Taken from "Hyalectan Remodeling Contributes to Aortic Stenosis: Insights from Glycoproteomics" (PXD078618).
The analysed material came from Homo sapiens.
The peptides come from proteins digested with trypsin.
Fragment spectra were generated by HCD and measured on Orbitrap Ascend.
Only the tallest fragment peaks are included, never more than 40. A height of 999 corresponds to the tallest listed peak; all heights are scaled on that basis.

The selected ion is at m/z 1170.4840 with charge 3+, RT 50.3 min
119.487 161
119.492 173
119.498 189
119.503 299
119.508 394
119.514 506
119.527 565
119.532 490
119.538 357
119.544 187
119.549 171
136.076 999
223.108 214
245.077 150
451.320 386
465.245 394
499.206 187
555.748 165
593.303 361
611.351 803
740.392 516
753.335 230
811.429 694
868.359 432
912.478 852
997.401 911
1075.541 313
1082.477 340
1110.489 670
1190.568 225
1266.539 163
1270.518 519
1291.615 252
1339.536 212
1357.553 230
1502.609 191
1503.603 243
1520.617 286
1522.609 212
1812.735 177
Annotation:
451.320,y1
611.351,y2
740.392,y3
811.429,y4
912.478,y5
1075.541,y6
1190.568,y7
1291.615,y8
465.245,b1
593.303,b2
753.335,b3
868.359,b4
997.401,b5
1110.489,b6
1270.518,b7
1357.553,b8
1520.617,b9
1339.536,b8-H2O
1502.609,b9-H2O
245.077,internal DE
136.076,immonium Y
1503.603,b9-H2O 13C
Sequences that fit:
1. [+304.2071]-C[+57.0215]QC[+57.0215]DELC[+57.0215]SYYQSC[+57.0215]C[+57.0215]TDYTAEC[+57.0215]K[+304.2071]: firm
Molecular formula: C130[13C]14H219N33[15N]4O52S6
Calculated mass: 3508.4305 Da
Error: -0.1 ppm
Intensity explained: 67%
Backbone bonds with an ion: 17 of 21
Protein match: Vitronectin (VTN, P04004)
Species: Homo sapiens
Observed mass: 3508.430 Da
Order taken from the database: Y10-C14